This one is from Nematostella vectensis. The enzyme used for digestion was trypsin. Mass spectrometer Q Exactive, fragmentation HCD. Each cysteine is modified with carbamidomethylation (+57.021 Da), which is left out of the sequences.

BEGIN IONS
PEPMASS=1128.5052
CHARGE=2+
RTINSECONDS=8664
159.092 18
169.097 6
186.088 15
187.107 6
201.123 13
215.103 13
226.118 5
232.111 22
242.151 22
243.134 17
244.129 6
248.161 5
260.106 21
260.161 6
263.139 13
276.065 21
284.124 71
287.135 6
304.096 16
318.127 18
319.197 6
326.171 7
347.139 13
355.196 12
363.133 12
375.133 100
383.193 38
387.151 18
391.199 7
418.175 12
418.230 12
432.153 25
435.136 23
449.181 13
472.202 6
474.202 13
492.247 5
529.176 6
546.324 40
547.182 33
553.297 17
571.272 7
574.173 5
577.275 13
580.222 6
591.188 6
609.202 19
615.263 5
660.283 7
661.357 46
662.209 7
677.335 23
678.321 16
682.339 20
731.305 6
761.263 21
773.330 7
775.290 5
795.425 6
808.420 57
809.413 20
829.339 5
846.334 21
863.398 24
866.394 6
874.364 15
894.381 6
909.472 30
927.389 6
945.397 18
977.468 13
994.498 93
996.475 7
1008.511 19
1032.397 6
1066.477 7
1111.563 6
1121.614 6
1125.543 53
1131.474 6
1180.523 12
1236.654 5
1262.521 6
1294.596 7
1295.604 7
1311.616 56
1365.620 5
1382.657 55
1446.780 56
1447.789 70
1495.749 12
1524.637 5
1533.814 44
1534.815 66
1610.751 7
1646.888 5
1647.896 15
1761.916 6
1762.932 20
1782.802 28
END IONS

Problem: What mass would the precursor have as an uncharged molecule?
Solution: The calculation (m/z − 1.00728) × 2 returns 2254.996 Da.

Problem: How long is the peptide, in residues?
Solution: It contains 19 residues.

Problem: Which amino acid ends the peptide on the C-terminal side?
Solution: Leucine or isoleucine, symbol L/I.

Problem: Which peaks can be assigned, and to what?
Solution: 260.161 -> y2, 418.230 -> y4, 546.324 -> y5, 661.357 -> y6, 808.420 -> y7, 994.498 -> y8, 1125.543 -> y9, 1311.616 -> y10, 1382.657 -> y11, 1495.749 -> y12, 1610.751 -> y13, 863.398 -> y14^2, 1782.802 -> y15, 215.103 -> b2, 375.133 -> b3, 474.202 -> b4, 874.364 -> b8, 945.397 -> b9, 1131.474 -> b10, 1262.521 -> b11, 242.151 -> y2-H2O, 243.134 -> y2-NH3, 977.468 -> y8-NH3, 1294.596 -> y10-NH3, 1365.620 -> y11-NH3, 927.389 -> b9-H2O, 187.107 -> a2, 347.139 -> a3, 186.088 -> int GQ, 232.111 -> int CV-CO, 244.129 -> int DK, 260.106 -> int CV, 276.065 -> int DC, 287.135 -> int TGQ, 318.127 -> int WM, 387.151 -> int VGDD, 391.199 -> int FDK, 432.153 -> int DCVG, 449.181 -> int WFD, 492.247 -> int FDKT, 577.275 -> int WFDK, 580.222 -> int MWFD, 159.092 -> Imm-W, 1295.604 -> y10-NH3 13C

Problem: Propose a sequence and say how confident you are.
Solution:
- VDCVGDDIAWMWFDKTGQL | 99%

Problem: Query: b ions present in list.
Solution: b2, b3, b4, b8, b9, b10 and b11.

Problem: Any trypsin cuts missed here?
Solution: 1, located after K15.

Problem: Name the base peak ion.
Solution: It is b3 at m/z 375.133: the first 3 residues (VDC), charge 1+.

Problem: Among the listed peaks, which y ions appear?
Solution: y2, y4, y5, y6, y7, y8, y9, y10, y11, y12, y13, y14 and y15.